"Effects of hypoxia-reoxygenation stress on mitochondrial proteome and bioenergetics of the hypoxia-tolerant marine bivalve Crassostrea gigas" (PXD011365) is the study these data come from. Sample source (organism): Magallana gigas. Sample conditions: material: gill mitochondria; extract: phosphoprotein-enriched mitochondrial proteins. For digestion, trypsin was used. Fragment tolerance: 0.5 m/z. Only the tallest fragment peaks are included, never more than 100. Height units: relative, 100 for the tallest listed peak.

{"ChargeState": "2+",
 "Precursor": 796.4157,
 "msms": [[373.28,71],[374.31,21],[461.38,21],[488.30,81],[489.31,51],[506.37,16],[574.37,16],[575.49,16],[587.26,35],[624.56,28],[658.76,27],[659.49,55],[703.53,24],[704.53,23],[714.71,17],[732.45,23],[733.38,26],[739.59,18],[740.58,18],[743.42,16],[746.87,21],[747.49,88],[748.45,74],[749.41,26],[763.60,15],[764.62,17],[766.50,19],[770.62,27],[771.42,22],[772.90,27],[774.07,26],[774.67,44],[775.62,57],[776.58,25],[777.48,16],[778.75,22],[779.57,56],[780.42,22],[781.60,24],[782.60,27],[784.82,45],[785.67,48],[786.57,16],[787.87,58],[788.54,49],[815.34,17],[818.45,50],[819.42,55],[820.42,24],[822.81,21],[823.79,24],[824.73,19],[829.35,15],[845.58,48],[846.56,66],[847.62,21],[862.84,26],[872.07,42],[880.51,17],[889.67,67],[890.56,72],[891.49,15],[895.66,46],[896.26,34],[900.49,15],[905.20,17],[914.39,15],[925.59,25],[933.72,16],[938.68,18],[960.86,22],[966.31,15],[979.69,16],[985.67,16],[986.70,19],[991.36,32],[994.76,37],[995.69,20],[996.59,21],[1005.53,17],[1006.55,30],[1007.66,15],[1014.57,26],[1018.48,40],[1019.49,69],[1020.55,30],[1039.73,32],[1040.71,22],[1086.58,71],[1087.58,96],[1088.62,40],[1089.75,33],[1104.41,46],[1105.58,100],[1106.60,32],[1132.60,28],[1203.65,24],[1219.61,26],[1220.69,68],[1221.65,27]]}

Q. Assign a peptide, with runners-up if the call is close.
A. YIIALEAAC(cam)VDPTR
Probability: 90%

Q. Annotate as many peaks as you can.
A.
y3 373.28
y4 488.30
y5 587.26
y6 747.49
y7 818.45
y8 889.67
y9 1018.48
b4 461.38
b5 574.37
b6 703.53
b7 774.67
b8 845.58
b9 1005.53
b11 1219.61
precursor-H2O(2+) 787.87
y3 isotope 374.31

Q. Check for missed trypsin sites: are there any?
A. No.

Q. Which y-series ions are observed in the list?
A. y3, y4, y5, y6, y7, y8 and y9.